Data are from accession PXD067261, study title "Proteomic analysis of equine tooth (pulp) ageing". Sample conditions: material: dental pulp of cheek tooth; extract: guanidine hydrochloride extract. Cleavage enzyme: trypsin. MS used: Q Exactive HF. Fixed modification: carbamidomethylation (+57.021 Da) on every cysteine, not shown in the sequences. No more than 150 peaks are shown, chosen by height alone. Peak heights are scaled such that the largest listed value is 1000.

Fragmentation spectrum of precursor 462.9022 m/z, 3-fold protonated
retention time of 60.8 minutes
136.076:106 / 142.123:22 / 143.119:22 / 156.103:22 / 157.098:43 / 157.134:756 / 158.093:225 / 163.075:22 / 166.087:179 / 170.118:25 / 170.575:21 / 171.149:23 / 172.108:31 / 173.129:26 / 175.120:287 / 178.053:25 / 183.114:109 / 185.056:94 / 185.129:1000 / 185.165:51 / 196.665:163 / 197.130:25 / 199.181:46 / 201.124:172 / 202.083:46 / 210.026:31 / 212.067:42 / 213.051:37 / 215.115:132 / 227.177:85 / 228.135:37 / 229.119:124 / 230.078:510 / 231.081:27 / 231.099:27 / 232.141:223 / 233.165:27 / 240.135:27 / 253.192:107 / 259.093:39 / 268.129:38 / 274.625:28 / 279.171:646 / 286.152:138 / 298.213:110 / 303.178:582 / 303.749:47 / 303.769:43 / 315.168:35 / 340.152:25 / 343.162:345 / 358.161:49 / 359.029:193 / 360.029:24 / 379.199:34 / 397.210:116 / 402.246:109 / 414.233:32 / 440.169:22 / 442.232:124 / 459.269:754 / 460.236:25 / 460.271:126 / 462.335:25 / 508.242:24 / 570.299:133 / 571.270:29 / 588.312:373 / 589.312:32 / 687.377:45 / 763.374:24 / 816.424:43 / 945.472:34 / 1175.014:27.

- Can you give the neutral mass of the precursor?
  A neutral mass of 1385.685 Da follows from (m/z − 1.00728) × 3.

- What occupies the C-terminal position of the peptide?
  That is arginine (R).

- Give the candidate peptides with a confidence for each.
  #1 DNLVEEVEGVAGR (firm, 99%)

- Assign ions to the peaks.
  {"175.120": "y1 +R", "232.141": "y2 +G", "303.178": "y3 +A", "402.246": "y4 +V", "459.269": "y5 +G", "588.312": "y6 +E", "687.377": "y7 +V", "816.424": "y8 +E", "945.472": "y9 +E", "230.078": "b2 +DN", "343.162": "b3 +L", "442.232": "b4 +V", "571.270": "b5 +E", "158.093": "y1-NH3", "215.115": "y2-NH3", "286.152": "y3-NH3", "570.299": "y6-H2O", "212.067": "b2-H2O", "213.051": "b2-NH3", "202.083": "a2", "315.168": "a3", "414.233": "a4", "157.098": "int(GV)", "201.124": "int(VE-CO)", "228.135": "int(NL)", "229.119": "int(VE)", "231.099": "int(EE-CO)", "259.093": "int(EE)", "340.152": "int(VEE-H2O)", "358.161": "int(VEE)", "231.081": "b2 M+1", "460.271": "y5 M+1", "589.312": "y6 M+1"}

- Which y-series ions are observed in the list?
  y1, y2, y3, y4, y5, y6, y7, y8 and y9.

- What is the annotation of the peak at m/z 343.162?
  m/z 343.162, ion b3, the first 3 residues (DNL), charge 1+.